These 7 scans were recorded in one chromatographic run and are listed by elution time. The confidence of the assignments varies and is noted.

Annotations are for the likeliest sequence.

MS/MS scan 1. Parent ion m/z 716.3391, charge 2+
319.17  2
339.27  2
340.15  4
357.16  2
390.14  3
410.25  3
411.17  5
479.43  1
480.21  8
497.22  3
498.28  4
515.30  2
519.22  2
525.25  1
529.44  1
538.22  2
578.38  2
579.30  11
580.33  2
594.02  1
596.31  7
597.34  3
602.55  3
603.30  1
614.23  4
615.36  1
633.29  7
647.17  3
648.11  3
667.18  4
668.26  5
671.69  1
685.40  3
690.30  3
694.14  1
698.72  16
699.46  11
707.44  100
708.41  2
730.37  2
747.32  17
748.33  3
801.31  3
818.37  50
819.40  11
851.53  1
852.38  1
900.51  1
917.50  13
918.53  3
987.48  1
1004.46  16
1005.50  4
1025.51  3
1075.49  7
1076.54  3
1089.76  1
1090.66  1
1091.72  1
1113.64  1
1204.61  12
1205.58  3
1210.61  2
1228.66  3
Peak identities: 319.17 -> y2+; 390.14 -> y3+; 519.22 -> y4+; 633.29 -> y5+; 747.32 -> y6+; 818.37 -> y7+; 917.50 -> y8+; 1004.46 -> y9+; 1075.49 -> y10+; 1204.61 -> y11+; 357.16 -> b3+; 614.23 -> b6+; 685.40 -> b7+; 801.31 -> y7-NH3+; 339.27 -> b3-H2O+; 340.15 -> b3-NH3+; 410.25 -> b4-H2O+; 411.17 -> b4-NH3+; 497.22 -> b5-H2O+; 498.28 -> b5-NH3+; 596.31 -> b6-H2O+; 668.26 -> b7-NH3+; 1025.51 -> b10-NH3+; 707.44 -> parent-H2O++; 748.33 -> y6+ isotope; 819.40 -> y7+ isotope; 918.53 -> y8+ isotope; 1005.50 -> y9+ isotope; 1076.54 -> y10+ isotope; 1205.58 -> y11+ isotope
Top candidate: QVEASVANNEAD(+57.02)K
Confidence in the match: 60%
Lower-ranked matches: QVEASVANNEADK(+57.02) (15%)
Observed mass: 1430.664 Da

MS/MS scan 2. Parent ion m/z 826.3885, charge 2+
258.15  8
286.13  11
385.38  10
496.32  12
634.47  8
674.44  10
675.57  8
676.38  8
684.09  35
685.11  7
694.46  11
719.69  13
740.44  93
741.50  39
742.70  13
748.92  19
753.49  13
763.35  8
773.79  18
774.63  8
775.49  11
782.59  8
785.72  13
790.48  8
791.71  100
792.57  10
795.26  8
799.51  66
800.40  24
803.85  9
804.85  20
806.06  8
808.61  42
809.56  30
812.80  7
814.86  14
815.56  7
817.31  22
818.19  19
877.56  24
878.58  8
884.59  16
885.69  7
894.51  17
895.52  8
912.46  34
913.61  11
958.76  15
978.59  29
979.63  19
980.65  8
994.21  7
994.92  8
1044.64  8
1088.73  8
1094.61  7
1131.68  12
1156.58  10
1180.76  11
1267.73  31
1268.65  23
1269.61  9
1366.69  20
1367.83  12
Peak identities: 496.32 -> y4+; 740.44 -> y6+; 877.56 -> y7+; 978.59 -> y8+; 1180.76 -> y10+; 1267.73 -> y11+; 634.47 -> y11++; 1366.69 -> y12+; 684.09 -> y12++; 286.13 -> b2+; 385.38 -> b3+; 674.44 -> b6+; 775.49 -> b7+; 912.46 -> b8+; 1156.58 -> b10+; 894.51 -> b8-H2O+; 258.15 -> a2+; 817.31 -> parent-H2O++; 741.50 -> y6+ isotope; 878.58 -> y7+ isotope; 895.52 -> b8-H2O+ isotope; 913.61 -> b8+ isotope; 979.63 -> y8+ isotope; 1268.65 -> y11+ isotope; 1367.83 -> y12+ isotope
Top candidate: VE(+57.02)VSSDTHPFYTGR
Confidence in the match: 35%
Lower-ranked matches: (+57.02)-VEVSSDTHPFYTGR (35%)
Observed mass: 1650.762 Da

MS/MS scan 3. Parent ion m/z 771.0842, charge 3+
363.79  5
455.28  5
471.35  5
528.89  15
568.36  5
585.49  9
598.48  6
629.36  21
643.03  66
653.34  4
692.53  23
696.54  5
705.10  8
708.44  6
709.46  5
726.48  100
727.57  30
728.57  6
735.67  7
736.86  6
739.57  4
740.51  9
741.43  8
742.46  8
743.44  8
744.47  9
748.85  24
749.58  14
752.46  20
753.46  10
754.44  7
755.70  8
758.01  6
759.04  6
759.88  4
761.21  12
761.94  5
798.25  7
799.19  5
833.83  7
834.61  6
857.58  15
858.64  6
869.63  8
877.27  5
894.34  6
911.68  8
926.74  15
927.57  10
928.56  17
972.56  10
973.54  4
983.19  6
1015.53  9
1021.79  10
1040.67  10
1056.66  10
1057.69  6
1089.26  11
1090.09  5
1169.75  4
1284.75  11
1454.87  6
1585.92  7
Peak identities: 471.35 -> y4+; 629.36 -> y6+; 726.48 -> y7+; 363.79 -> y7++; 857.58 -> y8+; 928.56 -> y9+; 749.58 -> y14++; 877.27 -> y16++; 1021.79 -> y19++; 1056.66 -> b9+; 528.89 -> b9++; 1169.75 -> b10+; 585.49 -> b10++; 1284.75 -> b11+; 643.03 -> b11++; 692.53 -> b12++; 1454.87 -> b13+; 1585.92 -> b14+; 708.44 -> y7-H2O+; 740.51 -> y14-H2O++; 727.57 -> y7+ isotope; 858.64 -> y8+ isotope; 1057.69 -> b9+ isotope
Top candidate: (+57.02)-VISSDRVLELDVAMPGTPRAK
Confidence in the match: 65%
Lower-ranked matches: none
Observed mass: 2310.231 Da

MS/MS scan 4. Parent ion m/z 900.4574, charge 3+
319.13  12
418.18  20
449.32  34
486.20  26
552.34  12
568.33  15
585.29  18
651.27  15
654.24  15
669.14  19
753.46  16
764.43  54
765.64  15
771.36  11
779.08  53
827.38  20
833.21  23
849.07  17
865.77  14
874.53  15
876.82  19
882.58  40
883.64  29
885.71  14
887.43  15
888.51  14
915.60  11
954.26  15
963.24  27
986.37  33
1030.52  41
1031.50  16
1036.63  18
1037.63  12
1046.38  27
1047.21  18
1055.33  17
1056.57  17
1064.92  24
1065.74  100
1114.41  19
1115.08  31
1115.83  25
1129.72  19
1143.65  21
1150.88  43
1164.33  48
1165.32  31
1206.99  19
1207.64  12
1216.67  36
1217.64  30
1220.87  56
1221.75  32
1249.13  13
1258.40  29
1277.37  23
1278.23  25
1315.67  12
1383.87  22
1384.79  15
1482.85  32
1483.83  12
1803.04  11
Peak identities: 1143.65 -> y11+; 654.24 -> y12++; 1803.04 -> y16+; 1150.88 -> y20++; 849.07 -> y23+++; 449.32 -> b8++; 1207.64 -> b10+; 779.08 -> b13++; 827.38 -> b14++; 963.24 -> b17++; 1055.33 -> b19++; 1164.33 -> b21++; 1220.87 -> b22++; 1277.37 -> b23++; 764.43 -> b7-H2O+
Top candidate: (+26.02)-EATARARDYFEGYPPSSPSFAILK
Confidence in the match: 70%
Lower-ranked matches: none
Observed mass: 2698.350 Da

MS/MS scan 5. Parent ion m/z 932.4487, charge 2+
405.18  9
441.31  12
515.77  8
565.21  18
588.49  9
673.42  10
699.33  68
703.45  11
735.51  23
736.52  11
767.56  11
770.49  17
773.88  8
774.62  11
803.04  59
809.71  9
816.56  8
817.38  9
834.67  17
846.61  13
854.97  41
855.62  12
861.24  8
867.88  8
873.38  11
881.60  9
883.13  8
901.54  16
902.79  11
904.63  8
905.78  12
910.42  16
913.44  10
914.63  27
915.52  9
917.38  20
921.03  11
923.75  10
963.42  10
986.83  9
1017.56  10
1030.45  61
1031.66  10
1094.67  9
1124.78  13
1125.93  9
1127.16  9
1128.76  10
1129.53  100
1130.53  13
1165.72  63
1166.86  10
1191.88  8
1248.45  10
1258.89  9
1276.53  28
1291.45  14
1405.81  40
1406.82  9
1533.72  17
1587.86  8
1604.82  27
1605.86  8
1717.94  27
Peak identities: 588.49 -> y5+; 735.51 -> y6+; 834.67 -> y7+; 963.42 -> y8+; 1094.67 -> y9+; 1165.72 -> y10+; 854.97 -> y15++; 699.33 -> b6+; 770.49 -> b7+; 901.54 -> b8+; 1030.45 -> b9+; 1129.53 -> b10+; 1276.53 -> b11+; 1405.81 -> b12+; 1533.72 -> b13+; 1604.82 -> b14+; 803.04 -> b14++; 1717.94 -> b15+; 441.31 -> y4-H2O+; 816.56 -> y7-H2O+; 1587.86 -> b14-NH3+; 923.75 -> parent-H2O++; 736.52 -> y6+ isotope; 1130.53 -> b10+ isotope; 1166.86 -> y10+ isotope; 1406.82 -> b12+ isotope; 1605.86 -> b14+ isotope
Top candidate: (+26.02)-ERTGNDAMEVFEQALK
Confidence in the match: 80%
Lower-ranked matches: none
Observed mass: 1862.883 Da

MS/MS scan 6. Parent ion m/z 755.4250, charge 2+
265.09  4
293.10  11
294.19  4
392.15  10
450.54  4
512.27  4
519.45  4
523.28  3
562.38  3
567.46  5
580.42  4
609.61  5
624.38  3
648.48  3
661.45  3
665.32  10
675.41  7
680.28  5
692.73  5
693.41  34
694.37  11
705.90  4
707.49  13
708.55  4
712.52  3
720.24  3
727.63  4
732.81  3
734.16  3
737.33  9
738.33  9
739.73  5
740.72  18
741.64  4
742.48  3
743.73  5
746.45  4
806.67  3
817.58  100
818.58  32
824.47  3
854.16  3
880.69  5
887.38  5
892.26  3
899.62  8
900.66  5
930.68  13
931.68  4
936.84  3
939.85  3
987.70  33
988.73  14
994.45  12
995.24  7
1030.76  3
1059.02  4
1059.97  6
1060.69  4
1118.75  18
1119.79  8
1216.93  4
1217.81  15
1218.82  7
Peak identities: 817.58 -> y7+; 930.68 -> y8+; 987.70 -> y9+; 1118.75 -> y10+; 1217.81 -> y11+; 293.10 -> b2+; 392.15 -> b3+; 523.28 -> b4+; 580.42 -> b5+; 693.41 -> b6+; 562.38 -> b5-H2O+; 675.41 -> b6-H2O+; 265.09 -> a2+; 746.45 -> parent-H2O++; 694.37 -> b6+ isotope; 818.58 -> y7+ isotope; 931.68 -> y8+ isotope; 988.73 -> y9+ isotope; 1119.79 -> y10+ isotope; 1218.82 -> y11+ isotope
Top candidate: YQ(+0.98)VMGIPSLLIFK
Confidence in the match: 98%
Lower-ranked matches: none
Error: +2.8 ppm | From protein: Thioredoxin-like protein YdbP (ydbP, P96611) | Observed mass: 1508.835 Da

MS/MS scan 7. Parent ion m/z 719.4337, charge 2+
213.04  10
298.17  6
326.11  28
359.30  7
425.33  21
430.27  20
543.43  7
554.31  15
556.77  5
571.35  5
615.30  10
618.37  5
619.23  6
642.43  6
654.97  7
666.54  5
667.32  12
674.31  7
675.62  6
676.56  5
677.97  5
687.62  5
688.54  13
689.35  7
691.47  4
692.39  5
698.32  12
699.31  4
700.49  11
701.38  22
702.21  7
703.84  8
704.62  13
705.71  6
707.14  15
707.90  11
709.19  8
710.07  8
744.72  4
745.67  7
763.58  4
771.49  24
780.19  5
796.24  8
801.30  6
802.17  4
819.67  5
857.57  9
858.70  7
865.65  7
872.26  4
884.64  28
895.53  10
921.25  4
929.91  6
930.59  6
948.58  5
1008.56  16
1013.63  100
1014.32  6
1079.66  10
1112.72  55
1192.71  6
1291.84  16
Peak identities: 359.30 -> y3+; 430.27 -> y4+; 543.43 -> y5+; 642.43 -> y6+; 771.49 -> y7+; 884.64 -> y8+; 1013.63 -> y9+; 1112.72 -> y10+; 213.04 -> b2+; 326.11 -> b3+; 425.33 -> b4+; 554.31 -> b5+; 667.32 -> b6+; 895.53 -> b8+; 1008.56 -> b9+; 1079.66 -> b10+; 1192.71 -> b11+; 1291.84 -> b12+; 298.17 -> a3+
Top candidate: (+26.02)-DALVEIEVIALVK
Confidence in the match: 90%
Lower-ranked matches: none
Error: +2.7 ppm | From protein: 2-iminobutanoate/2-iminopropanoate deaminase (ridA, P37552) | Observed mass: 1436.853 Da

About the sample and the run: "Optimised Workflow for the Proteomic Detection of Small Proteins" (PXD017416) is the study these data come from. The origin of the sample is Bacillus subtilis subsp. subtilis str. 168. Recorded for this sample: strain: 168 trp+; material: cells (intracellular proteins); extract: Lys-C digest; method: LTQ Orbitrap Elite, CID. Precursors were fragmented using CID. Fragment masses are of low resolution, good to about 0.5 m/z.